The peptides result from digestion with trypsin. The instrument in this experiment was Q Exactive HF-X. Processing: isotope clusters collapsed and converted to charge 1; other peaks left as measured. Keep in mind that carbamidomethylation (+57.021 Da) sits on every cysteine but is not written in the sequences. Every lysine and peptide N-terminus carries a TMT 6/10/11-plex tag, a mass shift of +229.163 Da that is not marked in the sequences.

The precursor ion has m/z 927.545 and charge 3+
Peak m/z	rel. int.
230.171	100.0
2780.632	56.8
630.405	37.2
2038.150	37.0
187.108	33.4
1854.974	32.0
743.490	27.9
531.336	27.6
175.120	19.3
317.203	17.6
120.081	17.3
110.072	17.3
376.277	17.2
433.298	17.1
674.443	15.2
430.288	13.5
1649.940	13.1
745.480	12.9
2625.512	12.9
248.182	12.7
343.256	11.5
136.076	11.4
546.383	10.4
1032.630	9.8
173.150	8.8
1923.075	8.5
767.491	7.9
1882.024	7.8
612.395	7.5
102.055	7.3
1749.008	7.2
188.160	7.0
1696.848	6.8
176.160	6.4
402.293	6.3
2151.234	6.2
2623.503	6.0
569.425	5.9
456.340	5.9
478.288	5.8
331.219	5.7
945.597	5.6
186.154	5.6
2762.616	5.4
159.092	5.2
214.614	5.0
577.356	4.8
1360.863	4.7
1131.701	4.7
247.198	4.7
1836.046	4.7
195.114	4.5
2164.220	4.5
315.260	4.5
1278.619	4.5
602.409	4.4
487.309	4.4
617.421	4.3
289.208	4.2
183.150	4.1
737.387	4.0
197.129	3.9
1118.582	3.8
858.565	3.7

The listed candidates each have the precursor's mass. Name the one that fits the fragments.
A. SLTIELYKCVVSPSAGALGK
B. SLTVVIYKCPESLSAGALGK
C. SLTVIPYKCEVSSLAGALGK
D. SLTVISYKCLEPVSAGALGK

Answer: C

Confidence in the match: 0.99
Interpreted peaks:
230.171 intact tag
2780.632 prec
630.405 b4
2038.150 y15
187.108 int(VS)
743.490 b5
531.336 b3
317.203 b1
376.277 y1
433.298 y2
674.443 y5
430.288 b2
1649.940 b10
745.480 y6
136.076 immonium Y
546.383 y3
1032.630 y9
1923.075 b13
612.395 b4-H2O
102.055 immonium E
1749.008 b11
402.293 a2
2151.234 y16
945.597 y8
1360.863 b8
1131.701 y10
1836.046 b12
2164.220 b16
602.409 a4
617.421 y4
289.208 a1
858.565 y7